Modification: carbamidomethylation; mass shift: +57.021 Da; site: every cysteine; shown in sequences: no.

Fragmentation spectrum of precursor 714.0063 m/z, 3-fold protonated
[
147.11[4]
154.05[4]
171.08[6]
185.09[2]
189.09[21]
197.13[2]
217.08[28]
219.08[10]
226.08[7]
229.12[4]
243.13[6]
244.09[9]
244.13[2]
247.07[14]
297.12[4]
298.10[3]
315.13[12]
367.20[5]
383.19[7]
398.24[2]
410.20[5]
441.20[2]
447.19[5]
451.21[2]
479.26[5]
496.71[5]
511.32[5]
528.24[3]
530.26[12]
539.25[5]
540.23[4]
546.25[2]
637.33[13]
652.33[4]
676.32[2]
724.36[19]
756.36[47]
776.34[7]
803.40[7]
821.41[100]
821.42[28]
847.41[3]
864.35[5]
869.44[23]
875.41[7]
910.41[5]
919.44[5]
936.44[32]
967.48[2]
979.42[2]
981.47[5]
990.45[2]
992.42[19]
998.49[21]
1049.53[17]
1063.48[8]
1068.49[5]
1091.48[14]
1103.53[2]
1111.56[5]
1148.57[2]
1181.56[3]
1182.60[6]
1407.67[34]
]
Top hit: SEIDKMCQVIDPSGTGQFK
Estimated confidence: firm, 99%
Mods: only the fixed ones | Formula: C90H146N24O32S2 | Precursor mass error: -0.3 ppm | Matched intensity: 48% | Bonds covered: 10 of 18 | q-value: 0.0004 | From protein: EF-hand domain-containing protein (NEMVEDRAFT_v1g209417, A7SAV1) | Protein positions: 135-153 | Organism: Nematostella vectensis | Precursor neutral mass: 2138.997 Da | Residues whose order the peaks leave open: S1-E2, I3-C7, G14-T15, G16-F18
Matched peaks:
[
147.11[4] "y1"
154.05[4] "?"
171.08[6] "?"
185.09[2] "int. PS"
189.09[21] "a2"
197.13[2] "?"
217.08[28] "b2"
219.08[10] "?"
226.08[7] "?"
229.12[4] "int. ID"
243.13[6] "int. EI"
244.09[9] "?"
244.13[2] "int. DK"
247.07[14] "?"
297.12[4] "?"
298.10[3] "?"
315.13[12] "?"
367.20[5] "?"
383.19[7] "?"
398.24[2] "?"
410.20[5] "?"
441.20[2] "?"
447.19[5] "?"
451.21[2] "?"
479.26[5] "y4"
496.71[5] "b8^2"
511.32[5] "?"
528.24[3] "int. PSGTGQ"
530.26[12] "?"
539.25[5] "?"
540.23[4] "?"
546.25[2] "b9^2"
637.33[13] "y6"
652.33[4] "?"
676.32[2] "?"
724.36[19] "y7"
756.36[47] "?"
776.34[7] "?"
803.40[7] "y8-18"
821.41[100] "y8"
821.42[28] "?"
847.41[3] "?"
864.35[5] "b7"
869.44[23] "?"
875.41[7] "?"
910.41[5] "?"
919.44[5] "?"
936.44[32] "y9"
967.48[2] "?"
979.42[2] "?"
981.47[5] "?"
990.45[2] "?"
992.42[19] "b8"
998.49[21] "?"
1049.53[17] "y10"
1063.48[8] "a9"
1068.49[5] "?"
1091.48[14] "b9"
1103.53[2] "?"
1111.56[5] "?"
1148.57[2] "?"
1181.56[3] "?"
1182.60[6] "?"
1407.67[34] "?"
]

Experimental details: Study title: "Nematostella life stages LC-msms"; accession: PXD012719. Organism: Nematostella vectensis. Proteins were cut into peptides with trypsin. The measurements were made on Q Exactive. Charge deconvolution was applied to those fragments whose charge was readable.